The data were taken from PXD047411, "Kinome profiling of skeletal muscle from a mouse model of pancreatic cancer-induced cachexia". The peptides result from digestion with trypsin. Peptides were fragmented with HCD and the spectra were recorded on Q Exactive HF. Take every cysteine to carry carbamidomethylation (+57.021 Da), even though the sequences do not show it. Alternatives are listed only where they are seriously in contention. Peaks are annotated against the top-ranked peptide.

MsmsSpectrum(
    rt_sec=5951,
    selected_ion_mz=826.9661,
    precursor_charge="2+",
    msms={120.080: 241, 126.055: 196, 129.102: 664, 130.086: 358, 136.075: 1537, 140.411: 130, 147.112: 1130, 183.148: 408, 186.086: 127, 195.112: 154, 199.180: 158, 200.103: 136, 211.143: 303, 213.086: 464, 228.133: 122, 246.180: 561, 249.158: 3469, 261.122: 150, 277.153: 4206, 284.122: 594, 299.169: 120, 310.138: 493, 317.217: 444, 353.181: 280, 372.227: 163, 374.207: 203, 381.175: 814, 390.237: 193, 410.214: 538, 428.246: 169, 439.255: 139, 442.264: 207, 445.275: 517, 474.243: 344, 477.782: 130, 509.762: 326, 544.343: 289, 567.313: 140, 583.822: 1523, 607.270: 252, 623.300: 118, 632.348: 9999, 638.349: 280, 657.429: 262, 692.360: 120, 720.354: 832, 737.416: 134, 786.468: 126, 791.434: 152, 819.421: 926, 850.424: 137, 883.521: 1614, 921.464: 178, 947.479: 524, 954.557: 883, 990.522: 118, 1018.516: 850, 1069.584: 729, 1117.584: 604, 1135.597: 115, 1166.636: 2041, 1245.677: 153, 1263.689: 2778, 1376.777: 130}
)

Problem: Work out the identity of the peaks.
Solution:
m/z 147.112: y1 +K
m/z 246.180: y2 +V
m/z 317.217: y3 +A
m/z 445.275: y4 +Q
m/z 544.343: y5 +V
m/z 657.429: y6 +L
m/z 786.468: y7 +E
m/z 883.521: y8 +P
m/z 442.264: y8^2
m/z 954.557: y9 +A
m/z 477.782: y9^2
m/z 1069.584: y10 +D
m/z 1166.636: y11 +P
m/z 583.822: y11^2
m/z 1263.689: y12 +P
m/z 632.348: y12^2
m/z 1376.777: y13 +L
m/z 277.153: b2 +YL
m/z 390.237: b3 +L
m/z 129.102: y1-H2O
m/z 130.086: y1-NH3
m/z 428.246: y4-NH3
m/z 1245.677: y12-H2O
m/z 372.227: b3-H2O
m/z 249.158: a2
m/z 183.148: LP-CO internal
m/z 195.112: PP internal
m/z 200.103: QA internal
m/z 211.143: LP internal
m/z 213.086: PD internal
m/z 228.133: VQ internal
m/z 284.122: PDA internal
m/z 299.169: VQA internal
m/z 310.138: PPD internal
m/z 381.175: PPDA internal
m/z 439.255: PELV internal
m/z 567.313: PELVQ internal
m/z 607.270: PPDAPE internal
m/z 623.300: PDAPEL internal
m/z 638.349: PELVQA internal
m/z 136.075: Y immonium

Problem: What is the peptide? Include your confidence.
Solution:
* YLLPPDAPELVQAVK - 99%

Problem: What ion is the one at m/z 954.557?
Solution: The peak at m/z 954.557 belongs to y9, i.e. the last 9 residues (APELVQAVK), charge 1+.

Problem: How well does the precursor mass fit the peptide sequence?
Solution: Compared with the calculated m/z (826.9665), the error amounts to -0.5 ppm.